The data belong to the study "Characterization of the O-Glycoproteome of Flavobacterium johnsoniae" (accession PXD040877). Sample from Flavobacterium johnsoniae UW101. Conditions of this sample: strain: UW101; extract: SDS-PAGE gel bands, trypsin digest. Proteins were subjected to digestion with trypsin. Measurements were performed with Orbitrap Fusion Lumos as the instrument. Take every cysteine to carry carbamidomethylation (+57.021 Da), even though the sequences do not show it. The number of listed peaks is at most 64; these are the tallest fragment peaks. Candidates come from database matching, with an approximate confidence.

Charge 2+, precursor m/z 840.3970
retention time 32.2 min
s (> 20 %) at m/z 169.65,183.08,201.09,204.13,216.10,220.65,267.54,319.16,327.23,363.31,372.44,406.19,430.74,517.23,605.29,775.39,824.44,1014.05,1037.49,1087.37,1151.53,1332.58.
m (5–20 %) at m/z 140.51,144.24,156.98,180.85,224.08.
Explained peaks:
* 204.13 = y2 +GK
* 319.16 = y3 +N[Deamidated]
* 406.19 = y4 +S
* 605.29 = y6 +AQ
* 775.39 = y8 +GI
* 1037.49 = y10 +FD
* 1151.53 = y11 +N
* 201.09 = b2 +EA
* 517.23 = y5-NH3
* 183.08 = b2-H2O
* 216.10 = internal NT
Proposed peptides:
#1 EAINTNFDGIAQSN[Deamidated]GK | 0.99
PTMs: deamidation on N14 | Chemical formula: C70H110N20O28 | Theoretical neutral mass: 1678.7798 Da | Explained intensity: 62% | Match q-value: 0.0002 | Protein match: YD repeat protein (Fjoh_0606, A5FMC0) | Taxon: Flavobacterium johnsoniae